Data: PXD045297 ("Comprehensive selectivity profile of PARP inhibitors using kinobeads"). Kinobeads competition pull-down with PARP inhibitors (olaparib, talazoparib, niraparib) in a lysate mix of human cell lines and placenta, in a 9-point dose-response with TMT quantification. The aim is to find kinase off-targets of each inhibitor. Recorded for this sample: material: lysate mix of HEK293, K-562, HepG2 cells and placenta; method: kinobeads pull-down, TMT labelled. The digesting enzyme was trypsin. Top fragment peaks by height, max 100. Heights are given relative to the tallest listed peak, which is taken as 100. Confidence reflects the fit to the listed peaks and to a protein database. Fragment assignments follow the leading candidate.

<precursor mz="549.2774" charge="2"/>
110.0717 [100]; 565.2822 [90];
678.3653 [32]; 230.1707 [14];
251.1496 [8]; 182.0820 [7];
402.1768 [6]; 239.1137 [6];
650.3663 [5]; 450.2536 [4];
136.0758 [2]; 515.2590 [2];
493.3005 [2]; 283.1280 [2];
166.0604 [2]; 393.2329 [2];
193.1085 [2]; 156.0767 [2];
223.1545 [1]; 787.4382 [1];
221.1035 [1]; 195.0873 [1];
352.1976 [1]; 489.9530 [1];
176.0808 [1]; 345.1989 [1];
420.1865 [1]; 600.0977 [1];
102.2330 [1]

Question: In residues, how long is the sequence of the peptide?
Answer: Peptide length = 7 residues.

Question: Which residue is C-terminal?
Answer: Y = tyrosine.

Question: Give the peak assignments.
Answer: 110.0717 = H immonium, 136.0758 = Y immonium, 182.0820 = y1, 221.1035 = HT-H2O internal, 223.1545 = LH-CO internal, 230.1707 = cleaved tag, 239.1137 = HT internal, 251.1496 = LH internal, 283.1280 = y2, 352.1976 = LHT internal, 393.2329 = b1, 402.1768 = y3-H2O, 420.1865 = y3, 450.2536 = b2, 515.2590 = y4-H2O, 565.2822 = b3, 650.3663 = a4, 678.3653 = b4

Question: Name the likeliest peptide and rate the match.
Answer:
1) [+229.1629]-YGDLHTY (prob. 99%)